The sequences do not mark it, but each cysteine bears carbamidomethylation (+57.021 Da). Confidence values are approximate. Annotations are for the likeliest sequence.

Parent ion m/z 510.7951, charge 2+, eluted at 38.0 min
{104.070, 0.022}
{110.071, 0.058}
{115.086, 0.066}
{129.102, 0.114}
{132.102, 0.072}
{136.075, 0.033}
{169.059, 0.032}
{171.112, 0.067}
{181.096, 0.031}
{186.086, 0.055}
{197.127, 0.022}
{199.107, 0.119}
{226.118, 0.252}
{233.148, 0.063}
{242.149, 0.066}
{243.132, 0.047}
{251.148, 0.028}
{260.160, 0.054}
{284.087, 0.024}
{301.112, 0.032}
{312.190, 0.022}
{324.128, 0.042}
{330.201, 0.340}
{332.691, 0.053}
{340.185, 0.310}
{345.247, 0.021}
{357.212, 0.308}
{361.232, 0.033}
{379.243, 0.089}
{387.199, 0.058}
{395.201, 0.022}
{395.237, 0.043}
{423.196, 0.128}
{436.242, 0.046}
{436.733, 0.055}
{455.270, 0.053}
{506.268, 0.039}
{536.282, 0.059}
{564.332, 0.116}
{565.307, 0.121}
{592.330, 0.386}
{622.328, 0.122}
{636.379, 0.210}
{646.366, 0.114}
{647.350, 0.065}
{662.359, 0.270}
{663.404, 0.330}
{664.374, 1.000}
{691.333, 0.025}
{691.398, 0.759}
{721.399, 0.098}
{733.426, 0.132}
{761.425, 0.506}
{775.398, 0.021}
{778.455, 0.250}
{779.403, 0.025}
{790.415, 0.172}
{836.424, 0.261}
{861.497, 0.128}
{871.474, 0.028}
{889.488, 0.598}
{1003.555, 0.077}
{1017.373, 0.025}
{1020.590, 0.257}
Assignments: y1 +I 132.10, y2 +Q 260.16, y3 +P 357.21, y7 779.40, b3 +KLH 379.24, b5 +GE 565.31, b6 +V 664.37, b6^2 332.69, b7 +P 761.43, b8 +Q 889.49, y2-H2O 242.15, y2-NH3 243.13, y3-NH3 340.19, b3-H2O 361.23, b6-H2O 646.37, b6-NH3 647.35, b8-H2O 871.47, b8-H2O^2 436.24, b8-NH3^2 436.73, a6 636.38, int(HGE) 324.13, int(HGEV) 423.20, imm. H 110.07
Possible sequences:
#1 KLHGEVPQI	99%
PTMs: none; Formula: C46H77N13O13; Error: -0.7 ppm; Backbone bonds with an ion: 6 of 8; Residues the ladder does not order: K1-L2, G4-E5

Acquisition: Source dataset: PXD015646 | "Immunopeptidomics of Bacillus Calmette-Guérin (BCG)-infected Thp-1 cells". Sample details: organism: Homo sapiens infected with Mycobacterium bovis BCG; strain: THP-1; material: macrophage-like cells (PMA-differentiated); treatment: infection with BCG-GFP; extract: HLA class I-bound peptides (W6/32 immunoprecipitation); fraction: pooled odd HPLC fractions. The peptides under study were measured in the absence of a protease digestion step. The data come from Orbitrap Fusion Lumos.